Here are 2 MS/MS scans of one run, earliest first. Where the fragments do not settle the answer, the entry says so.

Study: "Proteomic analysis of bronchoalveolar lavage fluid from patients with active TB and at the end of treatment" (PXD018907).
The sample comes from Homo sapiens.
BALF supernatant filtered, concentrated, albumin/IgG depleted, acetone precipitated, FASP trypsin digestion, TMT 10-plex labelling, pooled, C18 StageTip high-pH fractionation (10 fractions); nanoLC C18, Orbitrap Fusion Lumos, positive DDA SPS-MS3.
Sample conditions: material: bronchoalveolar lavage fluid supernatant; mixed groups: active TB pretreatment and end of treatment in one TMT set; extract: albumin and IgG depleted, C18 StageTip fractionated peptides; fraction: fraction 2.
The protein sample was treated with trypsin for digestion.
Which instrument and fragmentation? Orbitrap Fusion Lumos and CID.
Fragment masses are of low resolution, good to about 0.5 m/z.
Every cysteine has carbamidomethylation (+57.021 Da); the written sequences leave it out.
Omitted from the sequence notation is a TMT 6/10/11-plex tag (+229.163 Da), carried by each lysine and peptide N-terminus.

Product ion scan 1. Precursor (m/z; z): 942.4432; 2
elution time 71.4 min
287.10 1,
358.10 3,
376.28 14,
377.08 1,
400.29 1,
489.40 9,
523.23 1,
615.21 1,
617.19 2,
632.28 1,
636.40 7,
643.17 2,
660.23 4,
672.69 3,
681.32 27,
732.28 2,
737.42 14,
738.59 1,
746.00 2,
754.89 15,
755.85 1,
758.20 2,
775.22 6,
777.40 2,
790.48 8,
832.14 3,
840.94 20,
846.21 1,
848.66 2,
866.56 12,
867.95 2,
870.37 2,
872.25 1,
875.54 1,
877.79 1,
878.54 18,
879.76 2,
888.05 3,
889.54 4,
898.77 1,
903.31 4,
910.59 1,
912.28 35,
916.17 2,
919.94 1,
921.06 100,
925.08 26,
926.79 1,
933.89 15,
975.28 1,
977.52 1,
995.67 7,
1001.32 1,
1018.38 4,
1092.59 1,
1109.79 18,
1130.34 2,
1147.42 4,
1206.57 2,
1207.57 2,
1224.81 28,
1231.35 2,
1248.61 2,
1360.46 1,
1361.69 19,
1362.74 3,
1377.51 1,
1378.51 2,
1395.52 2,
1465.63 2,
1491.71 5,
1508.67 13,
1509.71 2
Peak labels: no ion series assigned
ID: no reliable match

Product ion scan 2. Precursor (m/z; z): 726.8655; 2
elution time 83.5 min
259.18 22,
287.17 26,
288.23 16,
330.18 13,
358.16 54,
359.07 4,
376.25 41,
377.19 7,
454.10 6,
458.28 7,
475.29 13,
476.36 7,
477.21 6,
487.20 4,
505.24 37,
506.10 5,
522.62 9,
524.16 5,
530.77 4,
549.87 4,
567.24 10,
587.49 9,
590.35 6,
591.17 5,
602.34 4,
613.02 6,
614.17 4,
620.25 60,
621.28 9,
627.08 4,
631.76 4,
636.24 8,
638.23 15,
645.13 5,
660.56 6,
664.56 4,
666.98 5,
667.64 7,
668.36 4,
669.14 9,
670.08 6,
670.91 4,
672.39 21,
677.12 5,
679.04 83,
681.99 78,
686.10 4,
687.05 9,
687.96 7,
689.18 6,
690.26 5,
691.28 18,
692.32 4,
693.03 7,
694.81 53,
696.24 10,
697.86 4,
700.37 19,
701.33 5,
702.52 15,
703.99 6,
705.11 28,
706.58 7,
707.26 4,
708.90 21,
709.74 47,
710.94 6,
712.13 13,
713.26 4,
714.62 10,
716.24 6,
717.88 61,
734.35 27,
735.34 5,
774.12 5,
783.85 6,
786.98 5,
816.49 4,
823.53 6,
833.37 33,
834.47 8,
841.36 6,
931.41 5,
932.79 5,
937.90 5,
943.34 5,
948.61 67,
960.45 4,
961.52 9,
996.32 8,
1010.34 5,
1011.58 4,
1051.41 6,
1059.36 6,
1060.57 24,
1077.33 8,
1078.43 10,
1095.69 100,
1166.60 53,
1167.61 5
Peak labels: no ion series assigned
ID: no confident match